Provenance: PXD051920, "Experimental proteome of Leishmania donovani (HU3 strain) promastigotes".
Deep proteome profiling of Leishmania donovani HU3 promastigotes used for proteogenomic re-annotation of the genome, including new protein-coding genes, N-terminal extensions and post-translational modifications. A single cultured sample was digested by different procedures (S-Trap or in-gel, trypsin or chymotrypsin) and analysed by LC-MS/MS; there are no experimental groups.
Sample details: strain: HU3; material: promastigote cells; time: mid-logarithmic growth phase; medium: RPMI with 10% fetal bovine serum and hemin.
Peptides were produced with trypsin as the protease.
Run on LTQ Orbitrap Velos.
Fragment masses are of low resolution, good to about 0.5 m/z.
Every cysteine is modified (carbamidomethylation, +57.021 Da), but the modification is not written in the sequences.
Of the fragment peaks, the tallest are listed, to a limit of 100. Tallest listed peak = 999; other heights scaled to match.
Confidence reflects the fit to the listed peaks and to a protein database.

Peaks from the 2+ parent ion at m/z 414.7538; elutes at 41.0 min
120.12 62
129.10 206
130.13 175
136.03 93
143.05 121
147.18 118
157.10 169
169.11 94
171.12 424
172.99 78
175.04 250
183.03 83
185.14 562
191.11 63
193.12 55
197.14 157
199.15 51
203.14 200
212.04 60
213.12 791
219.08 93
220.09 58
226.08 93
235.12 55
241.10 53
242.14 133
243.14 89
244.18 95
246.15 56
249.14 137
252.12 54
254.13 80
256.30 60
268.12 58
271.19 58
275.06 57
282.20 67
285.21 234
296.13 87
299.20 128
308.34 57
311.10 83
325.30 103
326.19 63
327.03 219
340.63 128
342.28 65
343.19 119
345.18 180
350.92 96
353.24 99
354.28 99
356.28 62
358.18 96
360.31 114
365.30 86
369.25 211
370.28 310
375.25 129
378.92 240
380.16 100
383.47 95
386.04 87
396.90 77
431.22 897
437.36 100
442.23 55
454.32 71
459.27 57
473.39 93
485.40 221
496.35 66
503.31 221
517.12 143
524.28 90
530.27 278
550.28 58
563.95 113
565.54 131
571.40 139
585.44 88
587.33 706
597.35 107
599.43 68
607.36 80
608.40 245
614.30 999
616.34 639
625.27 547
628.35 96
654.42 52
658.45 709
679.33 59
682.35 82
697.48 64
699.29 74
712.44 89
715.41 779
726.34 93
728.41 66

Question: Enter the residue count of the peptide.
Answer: Residue count: 9.

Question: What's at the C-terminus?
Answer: K (lysine).

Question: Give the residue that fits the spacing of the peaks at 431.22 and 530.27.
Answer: Between the peaks lies a gap of 99.05, matching valine (V), for which the residue mass is 99.07.

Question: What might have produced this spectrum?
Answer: IGAGVANVK, 0.99

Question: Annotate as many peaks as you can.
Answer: 129.10 -> y1-H2O; 143.05 -> a2; 147.18 -> y1; 171.12 -> b2; 242.14 -> b3; 246.15 -> y2; 271.19 -> a4; 299.20 -> b4; 342.28 -> y3-H2O; 343.19 -> y3-NH3; 360.31 -> y3; 431.22 -> y4; 530.27 -> y5; 587.33 -> y6; 654.42 -> a8; 658.45 -> y7; 682.35 -> b8; 715.41 -> y8